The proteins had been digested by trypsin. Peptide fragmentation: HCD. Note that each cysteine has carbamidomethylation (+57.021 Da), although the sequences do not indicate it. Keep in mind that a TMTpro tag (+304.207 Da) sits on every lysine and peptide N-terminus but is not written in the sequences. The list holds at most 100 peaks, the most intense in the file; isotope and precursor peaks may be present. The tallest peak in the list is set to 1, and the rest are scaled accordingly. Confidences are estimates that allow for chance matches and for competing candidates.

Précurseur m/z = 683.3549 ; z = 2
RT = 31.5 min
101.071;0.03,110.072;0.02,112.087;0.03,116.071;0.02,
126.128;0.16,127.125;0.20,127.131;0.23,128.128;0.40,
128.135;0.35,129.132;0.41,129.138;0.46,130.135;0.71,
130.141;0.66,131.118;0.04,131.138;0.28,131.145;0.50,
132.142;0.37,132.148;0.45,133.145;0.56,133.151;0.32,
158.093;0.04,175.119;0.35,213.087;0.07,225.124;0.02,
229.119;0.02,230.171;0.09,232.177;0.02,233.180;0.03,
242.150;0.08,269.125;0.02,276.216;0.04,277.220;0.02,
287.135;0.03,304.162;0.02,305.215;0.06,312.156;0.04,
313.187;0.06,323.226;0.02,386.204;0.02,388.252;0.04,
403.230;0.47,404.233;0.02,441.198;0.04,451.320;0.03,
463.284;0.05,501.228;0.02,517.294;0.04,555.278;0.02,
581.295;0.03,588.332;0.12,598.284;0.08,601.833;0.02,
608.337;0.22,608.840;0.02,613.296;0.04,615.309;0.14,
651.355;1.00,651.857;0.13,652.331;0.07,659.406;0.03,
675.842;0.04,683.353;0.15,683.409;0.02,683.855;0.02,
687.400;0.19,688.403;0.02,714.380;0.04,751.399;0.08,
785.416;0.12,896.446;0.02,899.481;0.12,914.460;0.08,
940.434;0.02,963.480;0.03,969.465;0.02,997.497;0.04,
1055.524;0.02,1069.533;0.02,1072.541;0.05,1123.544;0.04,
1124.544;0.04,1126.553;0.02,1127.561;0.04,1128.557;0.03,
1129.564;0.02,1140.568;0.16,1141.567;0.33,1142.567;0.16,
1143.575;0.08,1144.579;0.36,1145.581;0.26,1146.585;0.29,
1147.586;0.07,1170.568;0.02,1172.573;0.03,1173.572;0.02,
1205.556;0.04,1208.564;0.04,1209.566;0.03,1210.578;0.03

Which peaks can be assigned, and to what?
112.087 -> imm(R-NH3); 126.128 -> tag reporter; 127.125 -> tag reporter; 127.131 -> tag reporter; 128.128 -> tag reporter; 128.135 -> tag reporter; 129.132 -> tag reporter; 129.138 -> tag reporter; 130.135 -> tag reporter; 130.141 -> tag reporter; 131.138 -> tag reporter; 131.145 -> tag reporter; 132.142 -> tag reporter; 132.148 -> tag reporter; 133.145 -> tag reporter; 133.151 -> tag reporter; 158.093 -> y1-NH3; 175.119 -> y1; 287.135 -> y2-NH3; 304.162 -> y2; 305.215 -> whole tag; 312.156 -> int. VPD; 386.204 -> y3-NH3; 403.230 -> y3; 404.233 -> y3 13C; 441.198 -> int. PDVE; 501.228 -> y4-NH3; 517.294 -> b2-CH4SO; 581.295 -> b2; 588.332 -> b3-CH4SO; 598.284 -> y5-NH3; 615.309 -> y5; 651.355 -> precursor-CH4SO++; 651.857 -> precursor-CH4SO++ 13C; 652.331 -> b3; 683.353 -> precursor++; 683.855 -> precursor++ 13C; 687.400 -> b4-CH4SO; 688.403 -> b4-CH4SO 13C; 714.380 -> y6; 751.399 -> b4; 785.416 -> y7; 896.446 -> y8-H2O; 899.481 -> b6-CH4SO; 914.460 -> y8; 963.480 -> b6

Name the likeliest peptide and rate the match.
  M(ox)EAVPDVER (confidence 99%)

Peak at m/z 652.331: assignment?
The peak at m/z 652.331 belongs to b3, i.e. the first 3 residues (MEA), charge 1+.

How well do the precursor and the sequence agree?
Taking 683.3538 as the calculated m/z, the error equals +1.6 ppm.